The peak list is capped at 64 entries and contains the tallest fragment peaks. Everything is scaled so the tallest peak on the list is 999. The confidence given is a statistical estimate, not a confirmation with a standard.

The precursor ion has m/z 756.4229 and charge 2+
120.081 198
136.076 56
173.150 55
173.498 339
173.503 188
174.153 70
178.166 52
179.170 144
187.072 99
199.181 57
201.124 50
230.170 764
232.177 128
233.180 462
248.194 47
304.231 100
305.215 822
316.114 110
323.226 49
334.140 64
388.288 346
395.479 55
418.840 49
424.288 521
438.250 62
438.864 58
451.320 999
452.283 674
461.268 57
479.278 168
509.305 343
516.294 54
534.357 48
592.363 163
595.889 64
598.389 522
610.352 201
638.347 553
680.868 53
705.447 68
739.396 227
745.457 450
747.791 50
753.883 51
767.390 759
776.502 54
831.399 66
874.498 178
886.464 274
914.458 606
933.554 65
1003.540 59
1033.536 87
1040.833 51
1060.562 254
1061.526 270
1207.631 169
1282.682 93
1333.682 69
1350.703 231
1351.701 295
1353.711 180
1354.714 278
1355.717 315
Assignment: [+304.2071]-FGEEFFK[+304.2071], probability 99%
Molecular formula: C61[13C]14H108N10[15N]4O18 | Calculated monoisotopic mass: 1510.8317 Da | Intensity explained: 58% | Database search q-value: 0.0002 | Protein match: Guanylate cyclase soluble subunit alpha-2 (Gucy1a2, Q9WVI4) | Position in protein: 171-177 | Neutral mass: 1510.831 Da | Order not shown by the fragments: none
Fragment annotation:
120.081 198 immonium F
136.076 56 ?
173.150 55 ?
173.498 339 ?
173.503 188 ?
174.153 70 ?
178.166 52 ?
179.170 144 ?
187.072 99 int(GE)
199.181 57 ?
201.124 50 ?
230.170 764 ?
232.177 128 ?
233.180 462 ?
248.194 47 ?
304.231 100 ?
305.215 822 whole tag
316.114 110 int(GEE)
323.226 49 ?
334.140 64 ?
388.288 346 ?
395.479 55 ?
418.840 49 ?
424.288 521 a1
438.250 62 ?
438.864 58 ?
451.320 999 y1
452.283 674 b1
461.268 57 ?
479.278 168 ?
509.305 343 b2
516.294 54 ?
534.357 48 ?
592.363 163 ?
595.889 64 ?
598.389 522 y2
610.352 201 a3
638.347 553 b3
680.868 53 ?
705.447 68 ?
739.396 227 a4
745.457 450 y3
747.791 50 ?
753.883 51 ?
767.390 759 b4
776.502 54 ?
831.399 66 ?
874.498 178 y4
886.464 274 a5
914.458 606 b5
933.554 65 ?
1003.540 59 y5
1033.536 87 a6
1040.833 51 ?
1060.562 254 y6
1061.526 270 b6
1207.631 169 ?
1282.682 93 ?
1333.682 69 ?
1350.703 231 ?
1351.701 295 ?
1353.711 180 ?
1354.714 278 ?
1355.717 315 ?

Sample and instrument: The sample was obtained from Rattus norvegicus. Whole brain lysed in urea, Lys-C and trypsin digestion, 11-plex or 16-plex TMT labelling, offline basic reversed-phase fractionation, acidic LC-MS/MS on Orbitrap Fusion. Sample conditions: material: whole brain. Protease for the digest: trypsin. The measurements used Orbitrap Fusion as the mass spectrometer and HCD for fragmentation.